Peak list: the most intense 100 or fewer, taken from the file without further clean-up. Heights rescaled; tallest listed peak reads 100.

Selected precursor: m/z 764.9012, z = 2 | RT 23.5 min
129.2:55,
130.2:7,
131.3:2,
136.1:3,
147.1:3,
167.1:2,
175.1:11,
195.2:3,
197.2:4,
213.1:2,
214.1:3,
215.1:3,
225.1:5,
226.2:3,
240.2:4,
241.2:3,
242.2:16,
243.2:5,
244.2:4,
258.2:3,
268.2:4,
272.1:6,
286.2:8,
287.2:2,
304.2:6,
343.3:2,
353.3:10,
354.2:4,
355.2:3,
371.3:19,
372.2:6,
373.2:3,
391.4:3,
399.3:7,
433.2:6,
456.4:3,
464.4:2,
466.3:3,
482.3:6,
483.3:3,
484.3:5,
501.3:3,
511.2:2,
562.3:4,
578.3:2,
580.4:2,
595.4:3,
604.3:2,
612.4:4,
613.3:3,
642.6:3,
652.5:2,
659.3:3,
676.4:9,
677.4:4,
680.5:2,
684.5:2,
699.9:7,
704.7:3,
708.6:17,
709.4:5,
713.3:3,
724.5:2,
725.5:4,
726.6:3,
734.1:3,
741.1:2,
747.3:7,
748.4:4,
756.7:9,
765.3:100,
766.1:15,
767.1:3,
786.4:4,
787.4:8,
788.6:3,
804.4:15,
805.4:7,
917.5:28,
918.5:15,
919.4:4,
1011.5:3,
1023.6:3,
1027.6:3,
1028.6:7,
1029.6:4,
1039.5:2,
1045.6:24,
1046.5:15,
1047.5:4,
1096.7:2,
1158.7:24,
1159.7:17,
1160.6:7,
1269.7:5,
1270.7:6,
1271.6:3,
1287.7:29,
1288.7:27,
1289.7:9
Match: LKELQLQNEEER
Confidence: 99%
PTMs: none; Elemental formula: C64H109N19O24; Theoretical neutral mass: 1527.7893 Da; Matched intensity: 51%; Bond coverage: 11 of 11; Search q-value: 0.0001; Protein's organism: Exaiptasia diaphana; Stretches of unproven order: none
Fragment ions: 175.1 = y1, 225.1 = b2-NH3, 242.2 = b2, 286.2 = y2-H2O, 304.2 = y2, 343.3 = a3, 353.3 = b3-H2O, 371.3 = b3, 372.2 = b3 M+1, 433.2 = y3, 456.4 = a4, 466.3 = b4-H2O, 484.3 = b4, 562.3 = y4, 595.4 = b5-NH3, 612.4 = b5, 659.3 = y5-NH3, 676.4 = y5, 677.4 = y5 M+1, 708.6 = y11 2+, 725.5 = b6, 786.4 = y6-H2O, 787.4 = y6-NH3, 804.4 = y6, 805.4 = y6 M+1, 917.5 = y7, 918.5 = y7 M+1, 1027.6 = y8-H2O, 1028.6 = y8-NH3, 1029.6 = y8-NH3 M+1, 1045.6 = y8, 1046.5 = y8 M+1, 1096.7 = b9, 1158.7 = y9, 1159.7 = y9 M+1, 1269.7 = y10-H2O, 1270.7 = y10-NH3, 1271.6 = y10-NH3 M+1, 1287.7 = y10, 1288.7 = y10 M+1

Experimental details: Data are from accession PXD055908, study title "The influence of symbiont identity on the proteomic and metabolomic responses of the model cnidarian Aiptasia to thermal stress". Derived from Exaiptasia diaphana. Protease: trypsin. Instrument: Orbitrap Fusion Lumos, HCD. The fragment scans are low resolution (about ±0.5 m/z).